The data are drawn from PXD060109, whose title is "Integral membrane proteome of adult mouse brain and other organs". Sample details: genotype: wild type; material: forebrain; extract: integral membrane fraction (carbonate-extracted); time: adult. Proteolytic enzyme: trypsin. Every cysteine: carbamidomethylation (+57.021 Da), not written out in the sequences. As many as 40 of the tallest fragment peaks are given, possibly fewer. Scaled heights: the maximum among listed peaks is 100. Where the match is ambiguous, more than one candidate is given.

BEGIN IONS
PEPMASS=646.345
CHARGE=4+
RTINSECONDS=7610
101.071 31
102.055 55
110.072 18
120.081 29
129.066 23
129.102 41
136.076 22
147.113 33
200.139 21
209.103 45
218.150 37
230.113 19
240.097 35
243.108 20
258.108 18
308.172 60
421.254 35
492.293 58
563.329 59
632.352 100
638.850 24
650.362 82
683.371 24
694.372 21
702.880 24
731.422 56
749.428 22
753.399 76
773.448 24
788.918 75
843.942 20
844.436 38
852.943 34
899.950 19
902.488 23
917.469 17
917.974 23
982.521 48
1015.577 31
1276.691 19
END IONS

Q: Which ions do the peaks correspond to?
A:
147.113 → y1 +K
218.150 → y2 +A
773.448 → y7
902.488 → y8 +E
1015.577 → y9 +L
1276.691 → y11 +NF
638.850 → y11^2+
702.880 → y12^2+ +Q
753.399 → y13^2+ +T
788.918 → y14^2+ +A
852.943 → y15^2+ +Q
917.469 → y16^2+ +E
209.103 → b2 +AH
308.172 → b3 +V
421.254 → b4 +L
492.293 → b5 +A
563.329 → b6 +A
650.362 → b7 +S
749.428 → b8 +V
129.102 → y1-H2O
200.139 → y2-H2O
843.942 → y15-H2O^2+
844.436 → y15-NH3^2+
632.352 → b7-H2O
731.422 → b8-H2O
230.113 → internal TQ
240.097 → internal EQ-H2O
243.108 → internal QN
258.108 → internal EQ
101.071 → Q immonium
102.055 → E immonium
110.072 → H immonium
120.081 → F immonium
917.974 → y16^2+ isotope

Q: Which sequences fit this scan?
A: AHVLAASVEQATQNFLEKGEQIAK
Posterior probability: 99%
Other candidates: none

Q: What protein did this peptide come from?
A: Catenin alpha-2 (Ctnna2, Q61301), residues 57 to 80.

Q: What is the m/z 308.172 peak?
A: m/z 308.172 = b3; the first 3 residues (AHV), charge 1+.

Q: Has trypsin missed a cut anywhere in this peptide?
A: Missed cleavages: 1; C-terminal to K18.

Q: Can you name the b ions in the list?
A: b2, b3, b4, b5, b6, b7 and b8.